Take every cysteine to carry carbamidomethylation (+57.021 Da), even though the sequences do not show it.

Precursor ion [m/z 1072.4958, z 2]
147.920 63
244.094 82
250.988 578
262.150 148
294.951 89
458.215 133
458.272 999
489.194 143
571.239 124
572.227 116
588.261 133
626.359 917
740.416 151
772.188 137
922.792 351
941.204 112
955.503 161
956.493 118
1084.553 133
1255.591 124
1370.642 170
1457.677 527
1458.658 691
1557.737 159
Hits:
#1 VSGTNEVSDGNETNNPAPVSR (confidence 0.99)
Modified residues: none; Elemental formula: C85H138N28O37; Backbone bonds with an ion: 10 of 20; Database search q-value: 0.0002
Peak annotations: 262.150 (y2), 458.272 (y4), 626.359 (y6), 740.416 (y7), 955.503 (y9), 1084.553 (y10), 1255.591 (y12), 1370.642 (y13), 1457.677 (y14), 588.261 (b6), 571.239 (b6-17), 244.094 (int NE), 956.493 (y9 M+1), 1458.658 (y14 M+1)

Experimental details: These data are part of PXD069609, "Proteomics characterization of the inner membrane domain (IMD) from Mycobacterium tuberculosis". The sample originates from Mycobacterium tuberculosis TBR27. Membrane domains of Mycobacterium tuberculosis were separated by sucrose density gradient into the inner membrane domain (IMD) and the conventional plasma membrane-cell wall fraction (PM-CW). Proteomes were compared in biological triplicates. A separate IP experiment used PyrD-HA to purify IMD vesicles, with wild-type as negative control. Recorded for this sample: material: inner membrane domain fraction; medium: Middlebrook 7H9 with OADC. The digesting enzyme was trypsin. Instrument of acquisition: Q Exactive.